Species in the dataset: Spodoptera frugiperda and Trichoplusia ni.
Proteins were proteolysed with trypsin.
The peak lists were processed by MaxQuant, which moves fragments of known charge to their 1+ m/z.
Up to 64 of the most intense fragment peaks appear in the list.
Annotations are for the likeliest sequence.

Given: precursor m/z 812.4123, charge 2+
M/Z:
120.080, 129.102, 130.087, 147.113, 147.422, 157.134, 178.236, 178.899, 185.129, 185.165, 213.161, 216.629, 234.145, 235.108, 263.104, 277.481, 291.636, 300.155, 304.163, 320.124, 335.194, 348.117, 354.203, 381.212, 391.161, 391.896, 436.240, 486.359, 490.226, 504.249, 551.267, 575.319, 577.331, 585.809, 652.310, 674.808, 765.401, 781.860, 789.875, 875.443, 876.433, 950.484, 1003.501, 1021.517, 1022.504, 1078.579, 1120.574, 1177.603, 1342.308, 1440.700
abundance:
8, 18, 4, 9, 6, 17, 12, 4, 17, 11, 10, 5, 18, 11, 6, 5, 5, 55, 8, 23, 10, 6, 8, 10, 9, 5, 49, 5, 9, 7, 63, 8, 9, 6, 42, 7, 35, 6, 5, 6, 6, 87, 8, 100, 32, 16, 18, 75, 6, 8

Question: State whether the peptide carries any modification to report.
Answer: Reportable modification: yes; deamidation on N12.

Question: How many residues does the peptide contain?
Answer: A total of 16 residues.

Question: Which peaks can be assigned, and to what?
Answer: 120.080 is immonium F | 129.102 is y1-H2O+ | 130.087 is y1-NH3+ | 147.113 is y1+ | 157.134 is a2+ | 185.129 is b2+ | 234.145 is y2+ | 235.108 is DF-CO internal | 263.104 is DF internal | 300.155 is b3+ | 304.163 is FGV internal | 320.124 is DFG internal | 335.194 is y3+ | 391.161 is ADFG internal | 436.240 is y4+ | 504.249 is b5+ | 551.267 is y5+ | 652.310 is y6+ | 765.401 is y7+ | 875.443 is y8-H2O+ | 876.433 is y8-NH3+ | 950.484 is y9+ | 1003.501 is y10-H2O+ | 1021.517 is y10+ | 1120.574 is y11+ | 1177.603 is y12+

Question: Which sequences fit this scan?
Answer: LADFGVAGQLTN[Deamidated]TTSK
Confidence in the match: high, 99%

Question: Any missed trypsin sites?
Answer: No missed cleavages.

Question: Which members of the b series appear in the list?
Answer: b2, b3 and b5.

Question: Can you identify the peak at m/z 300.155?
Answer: m/z 300.155: b3+, the first 3 residues (LAD), charge 1+.